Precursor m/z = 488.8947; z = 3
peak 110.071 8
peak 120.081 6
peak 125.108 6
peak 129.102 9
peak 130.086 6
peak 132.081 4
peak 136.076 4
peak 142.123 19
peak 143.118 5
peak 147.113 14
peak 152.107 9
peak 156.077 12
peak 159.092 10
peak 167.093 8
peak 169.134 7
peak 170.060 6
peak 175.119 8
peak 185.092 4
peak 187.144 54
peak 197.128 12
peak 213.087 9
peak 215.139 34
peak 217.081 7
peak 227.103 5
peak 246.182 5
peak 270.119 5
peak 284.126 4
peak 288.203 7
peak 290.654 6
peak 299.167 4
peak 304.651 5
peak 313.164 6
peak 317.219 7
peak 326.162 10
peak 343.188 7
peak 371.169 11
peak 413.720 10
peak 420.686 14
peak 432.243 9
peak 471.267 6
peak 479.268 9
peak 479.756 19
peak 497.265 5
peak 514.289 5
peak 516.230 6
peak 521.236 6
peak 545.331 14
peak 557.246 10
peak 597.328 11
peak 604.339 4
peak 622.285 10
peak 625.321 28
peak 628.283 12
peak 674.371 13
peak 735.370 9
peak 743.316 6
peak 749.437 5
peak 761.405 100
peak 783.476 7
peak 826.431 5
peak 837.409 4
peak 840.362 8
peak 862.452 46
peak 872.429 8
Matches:
* WRPGQPDAWTNH (0.99)
PTMs: none
Molecular formula: C66H89N21O18
Monoisotopic mass: 1463.6694 Da
Precursor error: -4.9 ppm
Share of listed intensity explained: 24%
Bond coverage: 9 of 11
Observed mass: 1463.662 Da
Specificity: one end was not made by the enzyme
Peak assignments:
110.07: imm(H)
156.08: y1
159.09: imm(W)
270.12: y2
284.13: internal PDA
304.65: b5-NH3 2+
313.16: b5 2+
326.16: b2-NH3
343.19: b2
371.17: y3
420.69: y7 2+
497.27: b4
557.25: y4
597.33: a5
625.32: b5
628.28: y5
743.32: y6
837.41: b7
840.36: y7

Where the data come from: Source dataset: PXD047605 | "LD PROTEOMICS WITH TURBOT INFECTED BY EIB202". Species of origin: Scophthalmus maximus. Cleaved with trypsin. Recorded with HCD fragmentation (instrument: Q Exactive HF).